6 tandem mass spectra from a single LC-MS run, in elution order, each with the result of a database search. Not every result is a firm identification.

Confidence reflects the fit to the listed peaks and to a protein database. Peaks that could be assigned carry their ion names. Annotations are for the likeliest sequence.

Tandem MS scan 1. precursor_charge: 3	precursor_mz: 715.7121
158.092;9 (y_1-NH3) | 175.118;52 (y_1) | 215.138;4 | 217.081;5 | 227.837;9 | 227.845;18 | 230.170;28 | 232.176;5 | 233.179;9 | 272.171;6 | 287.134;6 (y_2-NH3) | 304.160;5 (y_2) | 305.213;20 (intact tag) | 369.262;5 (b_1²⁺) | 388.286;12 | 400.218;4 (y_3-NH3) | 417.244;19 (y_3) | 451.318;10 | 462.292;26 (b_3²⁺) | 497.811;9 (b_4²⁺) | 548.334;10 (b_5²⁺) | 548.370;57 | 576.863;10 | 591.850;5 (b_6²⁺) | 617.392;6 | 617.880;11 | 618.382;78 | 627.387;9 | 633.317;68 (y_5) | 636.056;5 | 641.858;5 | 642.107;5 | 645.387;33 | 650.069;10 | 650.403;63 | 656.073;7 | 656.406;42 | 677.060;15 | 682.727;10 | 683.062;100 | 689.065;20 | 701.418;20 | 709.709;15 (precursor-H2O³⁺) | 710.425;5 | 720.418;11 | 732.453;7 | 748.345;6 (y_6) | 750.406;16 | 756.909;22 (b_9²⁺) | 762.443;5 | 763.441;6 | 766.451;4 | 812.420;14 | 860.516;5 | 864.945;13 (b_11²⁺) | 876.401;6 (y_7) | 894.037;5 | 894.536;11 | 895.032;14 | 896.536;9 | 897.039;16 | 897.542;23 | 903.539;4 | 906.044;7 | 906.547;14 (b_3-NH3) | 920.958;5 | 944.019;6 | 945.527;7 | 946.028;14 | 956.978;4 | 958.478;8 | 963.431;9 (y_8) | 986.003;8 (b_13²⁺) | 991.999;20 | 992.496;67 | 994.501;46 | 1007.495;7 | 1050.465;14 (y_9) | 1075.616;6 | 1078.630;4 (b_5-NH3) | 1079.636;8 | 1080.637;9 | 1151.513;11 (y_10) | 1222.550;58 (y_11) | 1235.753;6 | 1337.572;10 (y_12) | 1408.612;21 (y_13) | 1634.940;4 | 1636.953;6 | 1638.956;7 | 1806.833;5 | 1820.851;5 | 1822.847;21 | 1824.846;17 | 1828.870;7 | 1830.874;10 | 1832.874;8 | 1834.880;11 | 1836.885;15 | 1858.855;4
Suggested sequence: (+304.21)-K(+304.21)ADATSSQDSELER (confidence 99%)

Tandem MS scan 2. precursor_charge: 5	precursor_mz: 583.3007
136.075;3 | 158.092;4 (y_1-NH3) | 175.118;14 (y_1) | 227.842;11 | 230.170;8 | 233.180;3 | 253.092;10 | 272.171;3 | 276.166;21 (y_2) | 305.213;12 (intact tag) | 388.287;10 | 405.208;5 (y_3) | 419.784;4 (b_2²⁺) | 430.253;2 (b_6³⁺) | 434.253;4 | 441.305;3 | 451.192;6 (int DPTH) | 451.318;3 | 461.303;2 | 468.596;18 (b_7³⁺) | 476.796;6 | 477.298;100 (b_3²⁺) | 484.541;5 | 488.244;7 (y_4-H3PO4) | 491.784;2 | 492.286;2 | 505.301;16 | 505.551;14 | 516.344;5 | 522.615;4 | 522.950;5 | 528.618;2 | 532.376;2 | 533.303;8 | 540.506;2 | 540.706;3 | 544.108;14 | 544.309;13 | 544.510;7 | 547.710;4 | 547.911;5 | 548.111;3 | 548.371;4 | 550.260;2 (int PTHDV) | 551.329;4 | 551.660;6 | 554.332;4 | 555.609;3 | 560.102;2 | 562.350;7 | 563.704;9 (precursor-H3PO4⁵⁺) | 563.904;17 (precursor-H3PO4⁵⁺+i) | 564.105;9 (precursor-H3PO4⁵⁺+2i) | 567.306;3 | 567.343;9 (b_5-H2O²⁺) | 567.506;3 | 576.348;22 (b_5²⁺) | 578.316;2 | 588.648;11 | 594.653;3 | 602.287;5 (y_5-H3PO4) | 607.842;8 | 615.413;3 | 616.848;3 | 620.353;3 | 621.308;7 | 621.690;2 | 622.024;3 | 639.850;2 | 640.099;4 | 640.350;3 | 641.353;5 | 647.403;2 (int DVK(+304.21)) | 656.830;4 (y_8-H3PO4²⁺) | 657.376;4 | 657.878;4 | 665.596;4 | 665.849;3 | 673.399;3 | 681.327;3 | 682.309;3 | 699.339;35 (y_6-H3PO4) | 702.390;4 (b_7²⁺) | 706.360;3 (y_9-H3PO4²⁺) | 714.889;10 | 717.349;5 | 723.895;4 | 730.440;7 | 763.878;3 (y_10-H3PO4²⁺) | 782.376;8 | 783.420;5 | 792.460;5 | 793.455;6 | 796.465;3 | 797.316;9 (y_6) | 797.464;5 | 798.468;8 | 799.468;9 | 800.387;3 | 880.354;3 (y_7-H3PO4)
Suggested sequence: (+304.21)-TK(+304.21)DPTHDVK(+304.21)T(+79.97)PNT(+79.97)ETR (confidence 98%)

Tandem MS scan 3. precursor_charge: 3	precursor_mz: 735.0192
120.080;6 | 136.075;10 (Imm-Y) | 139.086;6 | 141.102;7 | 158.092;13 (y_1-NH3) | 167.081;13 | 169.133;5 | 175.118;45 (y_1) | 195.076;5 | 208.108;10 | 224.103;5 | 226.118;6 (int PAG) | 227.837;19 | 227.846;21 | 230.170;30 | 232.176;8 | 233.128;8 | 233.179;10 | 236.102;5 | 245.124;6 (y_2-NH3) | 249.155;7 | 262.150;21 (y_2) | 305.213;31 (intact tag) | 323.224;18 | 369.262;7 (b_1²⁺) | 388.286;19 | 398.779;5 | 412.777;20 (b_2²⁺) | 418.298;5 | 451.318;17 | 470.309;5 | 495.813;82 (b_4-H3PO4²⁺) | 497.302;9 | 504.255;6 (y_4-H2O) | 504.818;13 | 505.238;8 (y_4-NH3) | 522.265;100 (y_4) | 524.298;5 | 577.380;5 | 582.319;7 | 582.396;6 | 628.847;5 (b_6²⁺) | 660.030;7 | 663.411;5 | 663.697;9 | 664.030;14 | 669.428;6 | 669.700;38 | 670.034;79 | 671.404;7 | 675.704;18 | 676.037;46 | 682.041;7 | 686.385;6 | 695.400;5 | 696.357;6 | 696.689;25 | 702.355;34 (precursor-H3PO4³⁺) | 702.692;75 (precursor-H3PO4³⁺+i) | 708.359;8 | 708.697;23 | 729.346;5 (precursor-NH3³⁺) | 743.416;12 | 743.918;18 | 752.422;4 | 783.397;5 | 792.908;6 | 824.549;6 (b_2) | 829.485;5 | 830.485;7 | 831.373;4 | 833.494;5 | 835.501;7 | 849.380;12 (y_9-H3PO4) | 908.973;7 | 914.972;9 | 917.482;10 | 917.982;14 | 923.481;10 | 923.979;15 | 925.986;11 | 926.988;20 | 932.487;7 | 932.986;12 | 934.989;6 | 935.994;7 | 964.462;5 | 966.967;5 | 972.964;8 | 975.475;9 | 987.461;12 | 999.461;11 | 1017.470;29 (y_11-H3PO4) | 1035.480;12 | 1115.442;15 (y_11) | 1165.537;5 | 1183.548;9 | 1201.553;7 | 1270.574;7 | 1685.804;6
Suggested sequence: (+304.21)-K(+304.21)SPS(+79.97)PAGGGSS(+79.97)PYSR (confidence 80%) / (+304.21)-K(+304.21)SPS(+79.97)PAGGGS(+79.97)SPYSR (confidence 15%)

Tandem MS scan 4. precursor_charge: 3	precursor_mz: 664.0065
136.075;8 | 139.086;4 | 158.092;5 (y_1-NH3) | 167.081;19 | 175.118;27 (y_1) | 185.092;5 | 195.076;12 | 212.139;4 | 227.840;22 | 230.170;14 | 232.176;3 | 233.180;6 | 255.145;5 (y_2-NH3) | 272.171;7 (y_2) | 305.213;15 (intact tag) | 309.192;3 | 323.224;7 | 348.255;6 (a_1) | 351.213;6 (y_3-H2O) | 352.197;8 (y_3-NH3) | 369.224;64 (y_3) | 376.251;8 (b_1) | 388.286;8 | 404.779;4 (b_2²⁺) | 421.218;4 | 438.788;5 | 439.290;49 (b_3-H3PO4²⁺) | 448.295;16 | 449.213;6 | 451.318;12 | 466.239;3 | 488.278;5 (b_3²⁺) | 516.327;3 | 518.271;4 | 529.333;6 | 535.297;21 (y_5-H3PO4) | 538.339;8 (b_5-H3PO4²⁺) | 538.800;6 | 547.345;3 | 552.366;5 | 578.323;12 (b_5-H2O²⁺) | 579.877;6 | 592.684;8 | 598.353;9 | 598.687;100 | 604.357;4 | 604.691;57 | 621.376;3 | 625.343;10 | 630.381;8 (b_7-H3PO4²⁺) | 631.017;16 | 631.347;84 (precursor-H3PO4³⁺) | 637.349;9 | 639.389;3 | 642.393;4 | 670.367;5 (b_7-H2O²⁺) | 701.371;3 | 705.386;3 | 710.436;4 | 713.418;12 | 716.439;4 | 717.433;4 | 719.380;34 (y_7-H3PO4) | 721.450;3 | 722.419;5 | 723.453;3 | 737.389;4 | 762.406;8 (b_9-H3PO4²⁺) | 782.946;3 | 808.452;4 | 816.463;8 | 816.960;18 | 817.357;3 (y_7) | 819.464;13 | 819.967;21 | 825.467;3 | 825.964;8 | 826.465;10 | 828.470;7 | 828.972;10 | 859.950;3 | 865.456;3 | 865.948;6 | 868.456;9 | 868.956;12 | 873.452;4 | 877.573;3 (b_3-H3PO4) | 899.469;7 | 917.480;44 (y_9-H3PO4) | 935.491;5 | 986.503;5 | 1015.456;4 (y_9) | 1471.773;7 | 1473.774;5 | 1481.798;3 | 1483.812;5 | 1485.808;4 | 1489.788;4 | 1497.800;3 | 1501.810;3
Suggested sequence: (+304.21)-AK(+304.21)S(+79.97)PTPSPS(+79.97)PPR (confidence 90%) / (+304.21)-AK(+304.21)S(+79.97)PTPS(+79.97)PSPPR (confidence 10%)

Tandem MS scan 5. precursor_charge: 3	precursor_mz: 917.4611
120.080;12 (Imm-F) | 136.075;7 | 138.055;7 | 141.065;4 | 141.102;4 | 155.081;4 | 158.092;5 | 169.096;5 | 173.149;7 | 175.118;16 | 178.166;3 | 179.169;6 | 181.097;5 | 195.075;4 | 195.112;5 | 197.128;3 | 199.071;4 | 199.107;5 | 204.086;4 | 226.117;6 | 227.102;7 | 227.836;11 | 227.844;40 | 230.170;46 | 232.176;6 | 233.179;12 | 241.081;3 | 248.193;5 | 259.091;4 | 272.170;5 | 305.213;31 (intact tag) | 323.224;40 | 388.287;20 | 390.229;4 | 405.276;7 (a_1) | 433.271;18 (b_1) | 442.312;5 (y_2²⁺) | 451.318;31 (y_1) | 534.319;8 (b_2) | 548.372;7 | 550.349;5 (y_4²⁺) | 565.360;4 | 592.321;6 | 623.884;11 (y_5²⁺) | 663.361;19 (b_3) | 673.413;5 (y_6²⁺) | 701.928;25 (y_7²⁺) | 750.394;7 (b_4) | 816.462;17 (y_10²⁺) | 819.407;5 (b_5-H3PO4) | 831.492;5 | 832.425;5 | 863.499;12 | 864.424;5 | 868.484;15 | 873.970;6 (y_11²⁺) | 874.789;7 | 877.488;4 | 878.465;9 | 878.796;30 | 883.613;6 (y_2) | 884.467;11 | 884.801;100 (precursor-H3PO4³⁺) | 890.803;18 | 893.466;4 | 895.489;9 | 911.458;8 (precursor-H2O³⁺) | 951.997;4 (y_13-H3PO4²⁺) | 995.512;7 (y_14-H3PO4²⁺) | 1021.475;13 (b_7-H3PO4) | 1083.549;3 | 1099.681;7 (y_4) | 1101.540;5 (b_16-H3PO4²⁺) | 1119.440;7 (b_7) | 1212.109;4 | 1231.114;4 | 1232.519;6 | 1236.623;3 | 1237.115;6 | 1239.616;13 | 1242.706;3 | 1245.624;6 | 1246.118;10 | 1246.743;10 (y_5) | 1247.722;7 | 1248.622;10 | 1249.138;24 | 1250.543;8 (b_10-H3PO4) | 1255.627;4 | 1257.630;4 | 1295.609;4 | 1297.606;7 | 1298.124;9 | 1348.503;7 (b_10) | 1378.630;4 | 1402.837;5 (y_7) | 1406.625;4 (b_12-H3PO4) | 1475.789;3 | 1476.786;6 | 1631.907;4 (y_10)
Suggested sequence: (+304.21)-QTESS(+79.97)SDGGDGVFSEK(+304.21)K(+304.21) (confidence 75%) / (+304.21)-QTESSS(+79.97)DGGDGVFSEK(+304.21)K(+304.21) (confidence 20%)

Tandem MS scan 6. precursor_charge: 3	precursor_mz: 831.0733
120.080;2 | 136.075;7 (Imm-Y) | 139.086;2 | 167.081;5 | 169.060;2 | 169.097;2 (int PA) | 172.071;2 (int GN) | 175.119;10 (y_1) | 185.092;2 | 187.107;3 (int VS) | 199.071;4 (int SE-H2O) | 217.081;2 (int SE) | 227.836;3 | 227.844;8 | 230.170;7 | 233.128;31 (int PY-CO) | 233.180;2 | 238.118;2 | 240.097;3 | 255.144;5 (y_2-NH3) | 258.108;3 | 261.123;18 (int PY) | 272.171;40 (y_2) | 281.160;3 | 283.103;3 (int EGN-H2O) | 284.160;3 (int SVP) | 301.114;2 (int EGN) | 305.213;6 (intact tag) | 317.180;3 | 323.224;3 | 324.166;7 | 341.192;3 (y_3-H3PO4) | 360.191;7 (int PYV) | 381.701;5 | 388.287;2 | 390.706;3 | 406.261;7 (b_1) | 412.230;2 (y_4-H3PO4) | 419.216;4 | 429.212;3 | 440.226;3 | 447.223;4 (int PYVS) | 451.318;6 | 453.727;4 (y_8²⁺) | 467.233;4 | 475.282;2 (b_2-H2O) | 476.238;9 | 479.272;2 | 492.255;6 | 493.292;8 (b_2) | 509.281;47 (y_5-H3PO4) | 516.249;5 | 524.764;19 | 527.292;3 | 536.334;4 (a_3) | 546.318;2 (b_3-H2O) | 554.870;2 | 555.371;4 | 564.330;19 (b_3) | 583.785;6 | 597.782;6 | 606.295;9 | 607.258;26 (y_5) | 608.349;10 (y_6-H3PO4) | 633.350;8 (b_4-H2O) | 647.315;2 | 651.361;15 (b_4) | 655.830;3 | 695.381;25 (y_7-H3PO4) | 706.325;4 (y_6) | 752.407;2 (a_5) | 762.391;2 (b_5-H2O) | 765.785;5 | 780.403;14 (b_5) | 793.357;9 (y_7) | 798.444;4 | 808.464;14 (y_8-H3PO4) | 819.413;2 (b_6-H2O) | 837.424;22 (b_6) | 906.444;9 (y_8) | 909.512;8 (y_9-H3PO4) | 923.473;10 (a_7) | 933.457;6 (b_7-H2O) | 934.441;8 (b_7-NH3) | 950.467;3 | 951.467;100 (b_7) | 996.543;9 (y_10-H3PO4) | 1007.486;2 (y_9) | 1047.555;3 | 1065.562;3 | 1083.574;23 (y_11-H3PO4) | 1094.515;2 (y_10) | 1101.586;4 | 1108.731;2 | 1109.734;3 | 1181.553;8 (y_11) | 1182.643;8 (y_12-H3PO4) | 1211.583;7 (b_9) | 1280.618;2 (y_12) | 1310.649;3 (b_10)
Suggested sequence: (+304.21)-TSASEGNPYVSSTLSVPAS(+79.97)PR (confidence 99%)

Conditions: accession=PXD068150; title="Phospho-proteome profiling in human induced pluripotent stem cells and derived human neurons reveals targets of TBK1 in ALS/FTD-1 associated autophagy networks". Sample species: Homo sapiens. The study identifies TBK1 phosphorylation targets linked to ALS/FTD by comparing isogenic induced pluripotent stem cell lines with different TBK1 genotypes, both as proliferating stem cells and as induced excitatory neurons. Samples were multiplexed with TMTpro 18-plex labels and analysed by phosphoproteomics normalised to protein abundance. Experimental condition: method: TMTpro 18-plex, Orbitrap HCD MS2. The sample was digested using trypsin. Peptides were fragmented with HCD.